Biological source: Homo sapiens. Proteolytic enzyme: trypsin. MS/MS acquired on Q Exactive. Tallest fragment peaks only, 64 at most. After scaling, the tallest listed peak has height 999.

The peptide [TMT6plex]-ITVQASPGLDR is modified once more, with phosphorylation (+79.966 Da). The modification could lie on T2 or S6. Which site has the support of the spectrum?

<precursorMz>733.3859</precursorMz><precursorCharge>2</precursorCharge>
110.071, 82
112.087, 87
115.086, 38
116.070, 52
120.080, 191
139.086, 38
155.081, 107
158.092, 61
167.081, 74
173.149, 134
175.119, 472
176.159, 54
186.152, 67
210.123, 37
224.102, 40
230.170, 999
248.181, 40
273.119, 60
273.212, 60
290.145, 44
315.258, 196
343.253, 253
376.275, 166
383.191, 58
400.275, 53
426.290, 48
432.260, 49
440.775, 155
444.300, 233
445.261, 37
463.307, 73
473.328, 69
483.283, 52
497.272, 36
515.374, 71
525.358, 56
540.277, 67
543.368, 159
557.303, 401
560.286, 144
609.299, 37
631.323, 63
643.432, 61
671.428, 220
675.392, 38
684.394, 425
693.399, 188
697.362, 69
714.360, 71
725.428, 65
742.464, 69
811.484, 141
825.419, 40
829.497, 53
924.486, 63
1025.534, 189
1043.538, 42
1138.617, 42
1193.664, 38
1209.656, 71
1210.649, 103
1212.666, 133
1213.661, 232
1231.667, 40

Looking at b2 at 444.300, b3 at 543.368 and b4 at 671.428, the match is with S6, not with T2. The modification is on S6: [TMT6plex]-ITVQAS[Phospho]PGLDR.

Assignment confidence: 99%
Annotated peaks:
mz,ion
175.119,y1 +R
290.145,y2 +D
557.303,y5 +PGL
343.253,b1 +[TMT6plex]-I
444.300,b2 +T
543.368,b3 +V
671.428,b4 +Q
742.464,b5 +A
158.092,y1-NH3
273.119,y2-NH3
540.277,y5-NH3
697.362,y7-H3PO4
825.419,y8-H3PO4
924.486,y9-H3PO4
1025.534,y10-H3PO4
426.290,b2-H2O
525.358,b3-H2O
811.484,b6-H3PO4
1193.664,b10-H3PO4
315.258,a1
515.374,a3
643.432,a4
684.394,precursor-H3PO4^2
155.081,int(PG)
383.191,int(PGLD)
112.087,immonium R-NH3
230.170,whole tag